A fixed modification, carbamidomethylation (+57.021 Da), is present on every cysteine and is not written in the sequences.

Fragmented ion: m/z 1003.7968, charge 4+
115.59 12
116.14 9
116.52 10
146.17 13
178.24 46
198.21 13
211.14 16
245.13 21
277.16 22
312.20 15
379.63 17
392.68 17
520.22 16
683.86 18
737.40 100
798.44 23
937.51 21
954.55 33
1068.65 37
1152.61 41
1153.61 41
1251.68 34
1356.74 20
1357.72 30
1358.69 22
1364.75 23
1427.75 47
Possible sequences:
#1 IYVIATHGVLSSDAPALLEASPITEVIVTNTVPHDLQK (very likely, 90%)
Elemental formula: C181H295N45O57; Theoretical neutral mass: 4011.1568 Da; Precursor mass error: +0.3 ppm; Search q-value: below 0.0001; Source protein: Ribose-phosphate pyrophosphokinase N-terminal domain-containing protein (CELE_W04G3.5, Q23166); Taxon: Caenorhabditis elegans
Explained peaks: y6 = 737.40; b14 = 1427.75; y10 M+1 = 1153.61; y10 = 1152.61; y11 = 1251.68; b9 = 954.55; y12 = 1364.75; b7 = 798.44; b2 = 277.16; y8 = 937.51; b13 = 1356.74; internal PI = 211.14; internal PIT = 312.20

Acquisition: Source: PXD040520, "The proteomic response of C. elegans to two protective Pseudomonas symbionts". Organism: Caenorhabditis elegans. Enzymatic digestion was performed using trypsin. Data were collected with HCD fragmentation on Orbitrap Fusion Lumos.